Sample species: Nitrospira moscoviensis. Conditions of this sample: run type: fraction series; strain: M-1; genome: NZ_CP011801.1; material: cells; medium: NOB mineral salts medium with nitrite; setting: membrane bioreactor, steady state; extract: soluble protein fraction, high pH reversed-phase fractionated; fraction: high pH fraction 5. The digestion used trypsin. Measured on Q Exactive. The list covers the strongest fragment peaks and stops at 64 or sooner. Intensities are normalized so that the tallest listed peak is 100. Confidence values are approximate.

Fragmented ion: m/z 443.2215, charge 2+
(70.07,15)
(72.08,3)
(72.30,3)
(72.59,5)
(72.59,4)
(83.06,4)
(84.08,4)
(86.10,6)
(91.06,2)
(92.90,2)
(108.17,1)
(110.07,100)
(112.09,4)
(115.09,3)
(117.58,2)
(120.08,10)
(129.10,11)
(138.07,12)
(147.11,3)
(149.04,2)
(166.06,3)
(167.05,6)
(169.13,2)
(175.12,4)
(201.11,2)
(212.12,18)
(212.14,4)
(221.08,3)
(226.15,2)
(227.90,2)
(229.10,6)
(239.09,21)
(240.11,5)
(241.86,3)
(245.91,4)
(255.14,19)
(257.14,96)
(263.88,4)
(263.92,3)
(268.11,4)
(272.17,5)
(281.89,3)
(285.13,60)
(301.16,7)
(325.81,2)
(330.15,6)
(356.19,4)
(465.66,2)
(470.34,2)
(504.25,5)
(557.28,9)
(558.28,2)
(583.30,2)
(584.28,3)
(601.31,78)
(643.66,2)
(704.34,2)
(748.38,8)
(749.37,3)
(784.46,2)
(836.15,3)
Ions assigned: y1 = 175.12, y2 = 272.17, y4 = 504.25, y5 = 601.31, y5(2+) = 301.16, y6 = 748.38, b2 = 285.13, y2-NH3 = 255.14, y3-NH3 = 356.19, y5-H2O = 583.30, y5-NH3 = 584.28, a2 = 257.14, int PM-CO = 201.11, int PM = 229.10, int PMT = 330.15, P immonium = 70.07, H immonium = 110.07, R-NH3 immonium = 112.09, F immonium = 120.08
Match: HFPMTPR
How sure: 99%
PTMs: none
Theoretical neutral mass: 884.4327 Da
Explained intensity: 71%
Source protein: S-adenosylmethionine synthase (metK, A0A0K2G880)
Protein positions: 330-336
Protein's organism: Nitrospira moscoviensis
Neutral mass: 884.428 Da
Order not fixed by the main ion series: M4-T5